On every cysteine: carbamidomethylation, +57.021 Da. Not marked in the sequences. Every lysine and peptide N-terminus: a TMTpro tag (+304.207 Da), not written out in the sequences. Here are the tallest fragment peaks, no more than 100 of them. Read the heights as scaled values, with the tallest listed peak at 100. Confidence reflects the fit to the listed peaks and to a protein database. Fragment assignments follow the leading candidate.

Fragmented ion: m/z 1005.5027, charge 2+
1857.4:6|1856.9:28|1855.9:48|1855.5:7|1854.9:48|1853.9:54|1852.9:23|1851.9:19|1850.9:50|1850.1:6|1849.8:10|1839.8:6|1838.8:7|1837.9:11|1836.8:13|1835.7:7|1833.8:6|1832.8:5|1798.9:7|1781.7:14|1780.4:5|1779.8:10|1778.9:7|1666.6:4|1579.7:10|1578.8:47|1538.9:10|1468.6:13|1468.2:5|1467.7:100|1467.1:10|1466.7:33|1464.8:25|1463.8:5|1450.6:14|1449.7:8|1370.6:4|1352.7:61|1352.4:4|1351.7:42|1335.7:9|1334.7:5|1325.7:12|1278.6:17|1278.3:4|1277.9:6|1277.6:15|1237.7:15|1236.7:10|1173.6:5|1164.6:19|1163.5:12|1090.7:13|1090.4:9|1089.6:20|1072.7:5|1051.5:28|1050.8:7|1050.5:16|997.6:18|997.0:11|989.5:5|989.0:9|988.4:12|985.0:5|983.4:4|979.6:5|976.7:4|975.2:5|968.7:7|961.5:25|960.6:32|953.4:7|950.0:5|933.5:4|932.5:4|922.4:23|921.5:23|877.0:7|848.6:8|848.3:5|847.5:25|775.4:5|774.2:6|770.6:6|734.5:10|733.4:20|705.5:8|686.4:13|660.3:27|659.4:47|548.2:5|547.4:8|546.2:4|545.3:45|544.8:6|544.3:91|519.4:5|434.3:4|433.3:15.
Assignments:
y6	544.3
y7	659.4
b8	1351.7
b9	1466.7
b5	960.6
y7 13C	660.3
b4	847.5
b5 13C	961.5
y9	921.5
b6	1089.6
b3	733.4
y10	1050.5
b1	433.3
y12	1277.6
y11	1163.5
b13 13C	1779.8
b7	1236.7
b3 13C	734.5
b6 13C	1090.4
b9-NH3	1449.7
b2	547.4
a3	705.5
b13	1778.9
y13	1463.8
a2	519.4
b6-NH3	1072.7
b8-NH3	1334.7
b1 13C	434.3
a5	932.5
Potential peptides:
- QNWNIEFDDAGAIGR 99%
PTMs: only the fixed ones | Chemical formula: C82[13C]7H133N23[15N]2O28 | Bonds covered: 10 of 14 | From protein: Glycine--tRNA ligase (glyQS, A0ABY3WQY6) | Taxon: Streptomyces formicae

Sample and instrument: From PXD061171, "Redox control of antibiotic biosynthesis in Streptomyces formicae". Sample origin: Streptomyces formicae. The sample: material: whole-cell biomass; medium: SFM agar; time: 5 days growth. Digestion of the proteins employed trypsin. For these measurements the instrument was Orbitrap Eclipse and fragmentation was done by CID. The fragment scans are low resolution (about ±0.5 m/z).